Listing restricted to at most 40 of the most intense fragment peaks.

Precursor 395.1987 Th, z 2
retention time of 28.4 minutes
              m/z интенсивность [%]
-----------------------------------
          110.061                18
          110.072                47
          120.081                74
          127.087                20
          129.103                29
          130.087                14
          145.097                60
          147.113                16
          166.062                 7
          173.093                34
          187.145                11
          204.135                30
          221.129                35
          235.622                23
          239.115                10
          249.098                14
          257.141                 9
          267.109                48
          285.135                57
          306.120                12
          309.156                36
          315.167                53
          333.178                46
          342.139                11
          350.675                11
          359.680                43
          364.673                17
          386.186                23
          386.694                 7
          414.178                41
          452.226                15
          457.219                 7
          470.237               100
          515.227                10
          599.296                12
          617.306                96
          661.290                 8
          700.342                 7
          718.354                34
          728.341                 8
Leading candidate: ATFHEGK (almost certain, 99%)
Elemental formula: C35H52N10O11
Intensity explained: 87%
From protein: WD repeat and FYVE domain-containing protein 1 (WDFY1, Q8IWB7)
Residues: 360-366
Measured neutral mass: 788.383 Da
Order not shown by the fragments: none
Fragment annotation:
- 110.072: imm(H)
- 120.081: imm(F)
- 129.103: y1-H2O
- 130.087: y1-NH3
- 145.097: a2
- 147.113: y1
- 173.093: b2
- 204.135: y2
- 235.622: y4(2+)
- 239.115: internal HE-CO
- 249.098: internal HE-H2O
- 257.141: internal FH-CO
- 267.109: internal HE
- 285.135: internal FH
- 309.156: y5(2+)
- 315.167: y3-H2O
- 333.178: y3
- 350.675: y6-H2O(2+)
- 359.680: y6(2+)
- 386.186: internal TFH
- 414.178: internal FHE
- 452.226: y4-H2O
- 457.219: b4
- 470.237: y4
- 515.227: internal TFHE
- 599.296: y5-H2O
- 617.306: y5
- 700.342: y6-H2O
- 718.354: y6

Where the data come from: Material from Homo sapiens was analysed. MS2 fragmentation method: HCD.